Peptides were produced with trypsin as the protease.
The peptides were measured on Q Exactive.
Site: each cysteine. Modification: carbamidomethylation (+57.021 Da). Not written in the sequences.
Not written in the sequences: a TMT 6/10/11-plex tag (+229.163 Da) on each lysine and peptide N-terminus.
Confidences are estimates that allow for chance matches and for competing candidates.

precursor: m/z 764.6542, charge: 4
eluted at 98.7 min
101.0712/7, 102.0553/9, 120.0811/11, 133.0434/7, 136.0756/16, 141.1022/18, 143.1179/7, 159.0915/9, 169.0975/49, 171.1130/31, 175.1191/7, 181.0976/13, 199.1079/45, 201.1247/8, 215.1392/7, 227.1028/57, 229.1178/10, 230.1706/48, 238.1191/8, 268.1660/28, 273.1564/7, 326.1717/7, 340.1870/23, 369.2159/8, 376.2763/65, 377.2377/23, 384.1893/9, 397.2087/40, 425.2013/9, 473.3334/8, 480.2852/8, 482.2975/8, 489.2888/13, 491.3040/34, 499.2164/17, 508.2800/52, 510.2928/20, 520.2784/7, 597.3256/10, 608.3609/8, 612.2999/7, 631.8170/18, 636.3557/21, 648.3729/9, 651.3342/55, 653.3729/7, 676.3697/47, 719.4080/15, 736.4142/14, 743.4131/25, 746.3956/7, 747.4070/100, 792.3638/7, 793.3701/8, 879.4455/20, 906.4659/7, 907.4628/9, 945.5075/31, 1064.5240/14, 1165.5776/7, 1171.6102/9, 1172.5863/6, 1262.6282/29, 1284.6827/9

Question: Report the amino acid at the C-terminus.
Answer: It is lysine (K).

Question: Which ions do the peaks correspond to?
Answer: 376.28 y1 +K, 491.30 y2 +D, 651.33 y3 +C, 326.17 y3(2+), 879.45 y5 +DL, 1064.52 y7 +GQ, 1165.58 y8 +T, 1262.63 y9 +P, 631.82 y9(2+), 377.24 b1 +F, 508.28 b2 +M, 676.37 b4 +PA, 747.41 b5 +A, 945.51 b7 +PT, 1171.61 b9 +PE, 1284.68 b10 +L, 480.29 a2, 648.37 a4, 719.41 a5, 141.10 int(PA-28), 143.12 int(AV-28), 169.10 int(PA), 171.11 int(AV), 181.10 int(PT-18), 199.11 int(PT), 201.12 int(VE-28), 227.10 int(PE), 229.12 int(VE), 268.17 int(PAV), 340.19 int(PEL), 369.22 int(LPTG), 384.19 int(PTGQ), 397.21 int(PAVE), 425.20 int(PTPE), 499.22 int(PTGQD), 510.29 int(PAVEL), 612.30 int(PTGQDL), 101.07 imm Q, 102.06 imm E, 120.08 imm F, 133.04 imm C(cam), 230.17 tag ion

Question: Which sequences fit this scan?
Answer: FMPAAPTPELPAVELPTGQDLCDK [high, 99%]

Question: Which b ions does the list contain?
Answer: b1, b2, b4, b5, b7, b9 and b10.

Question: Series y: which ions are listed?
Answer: y1, y2, y3, y5, y7, y8 and y9.